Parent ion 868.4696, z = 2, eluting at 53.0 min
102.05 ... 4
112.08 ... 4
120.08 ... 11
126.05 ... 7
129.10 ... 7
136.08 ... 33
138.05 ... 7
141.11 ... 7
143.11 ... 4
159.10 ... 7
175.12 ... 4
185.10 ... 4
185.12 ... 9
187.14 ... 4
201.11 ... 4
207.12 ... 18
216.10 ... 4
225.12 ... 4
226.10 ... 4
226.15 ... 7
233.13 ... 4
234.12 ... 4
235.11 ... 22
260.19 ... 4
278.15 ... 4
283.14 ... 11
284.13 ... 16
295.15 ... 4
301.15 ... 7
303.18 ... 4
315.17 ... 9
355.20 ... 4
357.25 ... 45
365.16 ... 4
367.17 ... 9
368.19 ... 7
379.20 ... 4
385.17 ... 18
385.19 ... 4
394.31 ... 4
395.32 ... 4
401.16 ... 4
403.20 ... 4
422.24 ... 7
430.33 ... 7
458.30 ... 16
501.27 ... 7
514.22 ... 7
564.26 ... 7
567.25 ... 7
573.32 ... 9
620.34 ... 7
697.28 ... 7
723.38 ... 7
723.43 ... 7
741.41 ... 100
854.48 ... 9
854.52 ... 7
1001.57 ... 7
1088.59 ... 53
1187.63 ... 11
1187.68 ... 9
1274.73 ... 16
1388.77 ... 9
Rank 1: YALNSVSFIPADTPLK [99%]
PTMs: none; Cleavages seen: 10 of 15; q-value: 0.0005; Observed mass: 1734.925 Da; Order not shown by the fragments: Y1-A2, N4-S5, F8-I9, P10-A11, L15-K16
Fragment annotation: y7 at 741.41; y10 at 1088.59; y3 at 357.25; imm(Y) at 136.08; b2 at 235.11; a2 at 207.12; internal PADT at 385.17; y4 at 458.30; imm(F) at 120.08; internal NSV-H2O at 283.14; y5 at 573.32; y11 at 1187.68; y13 at 1388.77; internal NSV at 301.15; y9 at 1001.57; y2 at 260.19

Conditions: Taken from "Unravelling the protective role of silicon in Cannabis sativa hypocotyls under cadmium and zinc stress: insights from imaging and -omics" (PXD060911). Sample species: Cannabis sativa. Experimental condition: material: hypocotyl; treatment: cadmium + silicon. The sample was digested using trypsin. Data were collected with CID fragmentation on TripleTOF 6600.